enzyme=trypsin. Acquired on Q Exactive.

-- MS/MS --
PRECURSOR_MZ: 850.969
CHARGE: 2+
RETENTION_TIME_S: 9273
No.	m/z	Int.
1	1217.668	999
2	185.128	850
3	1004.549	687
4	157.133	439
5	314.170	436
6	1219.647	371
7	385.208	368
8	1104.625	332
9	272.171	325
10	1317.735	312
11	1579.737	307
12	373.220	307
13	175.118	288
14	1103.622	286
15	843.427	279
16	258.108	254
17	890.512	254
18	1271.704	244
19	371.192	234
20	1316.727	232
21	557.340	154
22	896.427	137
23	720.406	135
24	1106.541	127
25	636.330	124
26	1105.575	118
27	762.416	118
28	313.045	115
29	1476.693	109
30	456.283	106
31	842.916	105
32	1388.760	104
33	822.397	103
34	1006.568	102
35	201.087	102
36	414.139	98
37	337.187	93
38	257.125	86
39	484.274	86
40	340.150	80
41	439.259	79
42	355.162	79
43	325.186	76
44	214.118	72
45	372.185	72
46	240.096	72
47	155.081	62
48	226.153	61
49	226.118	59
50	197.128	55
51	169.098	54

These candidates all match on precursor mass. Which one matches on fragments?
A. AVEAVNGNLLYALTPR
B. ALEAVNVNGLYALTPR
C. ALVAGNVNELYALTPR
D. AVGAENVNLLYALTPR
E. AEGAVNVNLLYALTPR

ALEAVNVNGLYALTPR, option B.

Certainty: 99%
Annotation: 1217.668: y_11 | 185.128: b_2 | 1004.549: y_9 | 157.133: a_2 | 314.170: b_3 | 385.208: b_4 | 1104.625: y_10 M+1 | 272.171: y_2 | 1317.735: y_12 M+1 | 373.220: y_3 | 175.118: y_1 | 1103.622: y_10 | 890.512: y_8 | 1316.727: y_12 | 557.340: y_5 | 720.406: y_6 | 456.283: a_5 | 201.087: internal-EA | 484.274: b_5 | 214.118: internal-VN